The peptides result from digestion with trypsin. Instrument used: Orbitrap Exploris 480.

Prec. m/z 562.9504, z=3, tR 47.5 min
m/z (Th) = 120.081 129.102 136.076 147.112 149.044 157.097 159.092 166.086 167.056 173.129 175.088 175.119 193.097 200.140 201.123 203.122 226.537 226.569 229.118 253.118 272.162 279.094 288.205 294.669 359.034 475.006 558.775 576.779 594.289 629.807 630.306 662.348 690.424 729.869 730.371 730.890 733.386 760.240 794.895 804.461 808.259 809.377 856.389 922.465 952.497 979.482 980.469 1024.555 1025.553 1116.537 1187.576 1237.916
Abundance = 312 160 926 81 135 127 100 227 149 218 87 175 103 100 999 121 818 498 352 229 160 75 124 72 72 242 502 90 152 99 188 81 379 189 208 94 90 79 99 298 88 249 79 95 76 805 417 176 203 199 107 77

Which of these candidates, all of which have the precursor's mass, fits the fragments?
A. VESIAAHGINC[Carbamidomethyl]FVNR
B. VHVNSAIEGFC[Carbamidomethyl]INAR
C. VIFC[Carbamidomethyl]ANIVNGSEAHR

Option A: VESIAAHGINC[Carbamidomethyl]FVNR. Compare the matched b and y ions: 12 for A, 1 for B and 1 for C.

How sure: 0.99
Assignments: 120.081 immonium F | 175.119 y1 | 201.123 a2 | 229.118 b2 | 272.162 int SIA | 558.775 y9(2+) | 576.779 b11(2+) | 594.289 y10(2+) | 629.807 y11(2+) | 729.869 y13(2+) | 730.371 y13(2+) M+1 | 809.377 y6 | 922.465 y7 | 979.482 y8 | 1116.537 y9 | 1187.576 y10